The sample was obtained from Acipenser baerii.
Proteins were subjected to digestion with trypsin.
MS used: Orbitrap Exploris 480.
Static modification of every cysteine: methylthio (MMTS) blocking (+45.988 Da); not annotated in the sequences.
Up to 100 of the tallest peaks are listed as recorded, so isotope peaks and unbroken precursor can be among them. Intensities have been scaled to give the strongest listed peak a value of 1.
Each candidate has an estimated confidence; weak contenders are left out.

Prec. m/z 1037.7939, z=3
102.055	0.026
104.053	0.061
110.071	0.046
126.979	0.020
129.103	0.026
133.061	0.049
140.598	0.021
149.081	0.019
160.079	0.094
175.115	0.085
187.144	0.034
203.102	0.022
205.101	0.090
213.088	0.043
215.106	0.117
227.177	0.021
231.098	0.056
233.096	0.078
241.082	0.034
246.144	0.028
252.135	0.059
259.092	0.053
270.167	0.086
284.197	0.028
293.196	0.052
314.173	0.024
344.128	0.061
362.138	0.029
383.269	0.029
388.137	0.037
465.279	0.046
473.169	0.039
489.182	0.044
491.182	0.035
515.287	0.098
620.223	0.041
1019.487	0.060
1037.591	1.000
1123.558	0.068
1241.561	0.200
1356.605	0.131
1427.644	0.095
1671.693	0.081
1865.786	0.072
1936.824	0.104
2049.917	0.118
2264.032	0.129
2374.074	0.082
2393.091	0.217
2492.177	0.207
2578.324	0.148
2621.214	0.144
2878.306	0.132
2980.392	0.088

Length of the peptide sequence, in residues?
Residue count: 27.

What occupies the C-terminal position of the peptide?
R, that is, arginine.

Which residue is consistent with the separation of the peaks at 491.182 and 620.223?
The difference is 129.041, which corresponds to glutamate (E), residue mass 129.043.

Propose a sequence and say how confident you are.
{"MTEEEVETLLAGHEDAN[Deamidated]GCINYEELVR": "98%"}

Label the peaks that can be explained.
102.055 imm E, 104.053 imm M, 110.071 imm H, 203.102 internal-TE-28, 205.101 a2, 213.088 internal-TE-18, 227.177 internal-LL, 231.098 internal-TE, 233.096 b2, 241.082 internal-EE-18, 259.092 internal-EE, 314.173 y5-18^2, 344.128 b3-18, 362.138 b3, 388.137 internal-EEE, 473.169 b4-18, 489.182 internal-TEEE, 491.182 b4, 620.223 b5, 1241.561 y10, 1356.605 y11, 1427.644 y12, 1671.693 y14, 1865.786 y16, 1936.824 y17, 2049.917 y18, 2264.032 y20, 2393.091 y21, 2492.177 y22, 2621.214 y23

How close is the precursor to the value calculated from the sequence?
The error is +2.6 ppm relative to the theoretical m/z of 1037.7912.

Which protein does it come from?
Myosin light polypeptide 6 isoform X1 (MYL6, A0AAD8FT23, Acipenser oxyrinchus), residues 173 to 199.

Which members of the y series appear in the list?
y10, y11, y12, y14, y16, y17, y18, y20, y21, y22 and y23.

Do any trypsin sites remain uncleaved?
None present.